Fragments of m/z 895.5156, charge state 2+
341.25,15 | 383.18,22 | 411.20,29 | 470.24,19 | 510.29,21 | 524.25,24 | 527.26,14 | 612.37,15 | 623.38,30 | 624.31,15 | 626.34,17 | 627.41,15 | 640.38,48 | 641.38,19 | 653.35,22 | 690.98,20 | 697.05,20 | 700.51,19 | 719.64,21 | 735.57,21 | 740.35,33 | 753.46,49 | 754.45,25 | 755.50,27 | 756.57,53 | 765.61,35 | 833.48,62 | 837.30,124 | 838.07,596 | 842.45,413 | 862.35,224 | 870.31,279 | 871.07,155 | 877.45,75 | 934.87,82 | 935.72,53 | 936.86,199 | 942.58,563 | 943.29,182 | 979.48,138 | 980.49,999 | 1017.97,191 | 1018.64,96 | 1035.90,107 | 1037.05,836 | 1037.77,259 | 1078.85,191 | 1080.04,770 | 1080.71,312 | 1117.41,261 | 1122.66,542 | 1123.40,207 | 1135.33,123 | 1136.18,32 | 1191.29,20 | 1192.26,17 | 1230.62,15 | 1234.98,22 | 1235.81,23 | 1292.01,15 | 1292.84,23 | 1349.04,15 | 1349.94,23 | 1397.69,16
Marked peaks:
383.18: y3 +HVK
753.46: y6 +EQL
1037.05: y9 +LIG
838.07: y15^2
980.49: b9
1037.77: b10 +G
735.57: y6-18
1018.64: y9-18
623.38: b6-18
Top candidate: DLAARNILIGEQLHVK
Estimated confidence: almost certain
Close rivals: none
Modifications: none
Formula: C79H136N24O23
Mass error: -2.4 ppm
Intensity explained: 33%
Backbone bonds with an ion: 5 of 15
Protein: Inactive tyrosine-protein kinase transmembrane receptor ROR1 (ROR1, Q01973)
Protein's organism: Homo sapiens
Observed mass: 1789.017 Da
Order not shown by the fragments: L2-I7, E11-L13, H14-K16

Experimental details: Source species: Homo sapiens. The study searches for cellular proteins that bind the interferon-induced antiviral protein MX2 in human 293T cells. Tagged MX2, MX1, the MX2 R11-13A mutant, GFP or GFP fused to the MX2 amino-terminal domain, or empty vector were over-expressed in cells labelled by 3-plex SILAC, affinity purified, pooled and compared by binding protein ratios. Peptides were produced with trypsin as the protease. Instrument: LTQ Orbitrap Velos. Fragment masses are of low resolution, good to about 0.5 m/z.